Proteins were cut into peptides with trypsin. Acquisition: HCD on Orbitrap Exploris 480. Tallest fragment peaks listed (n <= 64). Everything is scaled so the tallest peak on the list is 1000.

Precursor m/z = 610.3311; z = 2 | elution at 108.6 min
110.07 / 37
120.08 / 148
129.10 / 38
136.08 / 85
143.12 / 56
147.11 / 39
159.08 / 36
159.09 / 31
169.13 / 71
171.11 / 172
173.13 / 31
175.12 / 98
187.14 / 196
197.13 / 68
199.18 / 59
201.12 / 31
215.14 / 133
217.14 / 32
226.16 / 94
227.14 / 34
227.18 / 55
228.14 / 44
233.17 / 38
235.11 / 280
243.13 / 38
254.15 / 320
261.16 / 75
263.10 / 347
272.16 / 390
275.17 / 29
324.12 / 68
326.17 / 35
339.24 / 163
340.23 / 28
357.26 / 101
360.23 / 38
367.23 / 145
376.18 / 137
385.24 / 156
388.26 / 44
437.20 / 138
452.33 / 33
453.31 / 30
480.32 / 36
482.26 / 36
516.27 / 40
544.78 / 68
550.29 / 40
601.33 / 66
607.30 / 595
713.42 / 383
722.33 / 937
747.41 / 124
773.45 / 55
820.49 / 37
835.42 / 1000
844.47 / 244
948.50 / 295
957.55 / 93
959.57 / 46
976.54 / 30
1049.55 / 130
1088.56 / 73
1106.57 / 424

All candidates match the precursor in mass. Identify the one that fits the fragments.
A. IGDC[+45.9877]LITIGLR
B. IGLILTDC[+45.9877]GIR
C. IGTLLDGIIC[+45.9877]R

Option C: IGTLLDGIIC[+45.9877]R.

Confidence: secure
Ion assignments:
- a2, 143.12
- GT internal, 159.08
- b2, 171.11
- y1, 175.12
- TL-CO internal, 187.14
- TL-H2O internal, 197.13
- LL-CO internal, 199.18
- TL internal, 215.14
- LL internal, 227.18
- b3-H2O, 254.15
- b3, 272.16
- y2, 324.12
- b4-H2O, 367.23
- b4, 385.24
- y3, 437.20
- b5-H2O, 480.32
- y9-H2O(2+), 516.27
- y10-H2O(2+), 544.78
- y4, 550.29
- precursor-H2O(2+), 601.33
- y5, 607.30
- y6, 722.33
- y7, 835.42
- y8, 948.50
- y9, 1049.55
- y10-H2O, 1088.56
- y10, 1106.57